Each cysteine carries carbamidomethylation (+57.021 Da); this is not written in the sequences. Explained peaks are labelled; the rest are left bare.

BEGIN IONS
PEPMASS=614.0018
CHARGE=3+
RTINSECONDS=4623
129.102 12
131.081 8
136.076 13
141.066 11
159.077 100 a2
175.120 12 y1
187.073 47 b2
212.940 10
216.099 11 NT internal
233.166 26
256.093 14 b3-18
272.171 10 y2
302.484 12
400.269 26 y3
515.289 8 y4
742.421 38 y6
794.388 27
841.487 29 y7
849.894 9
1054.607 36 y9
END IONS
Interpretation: DASANTLLNVVNLDKPR - 99%
Modified residues: none
Formula: C78H134N24O27
Theoretical neutral mass: 1838.9850 Da
Mass error: -0.8 ppm
Share of listed intensity explained: 72%

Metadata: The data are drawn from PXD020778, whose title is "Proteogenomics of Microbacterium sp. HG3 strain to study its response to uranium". The analysed material came from Microbacterium sp. Experimental condition: strain: HG3. Digestion of the proteins employed trypsin. Tandem mass spectra were obtained on Q Exactive HF.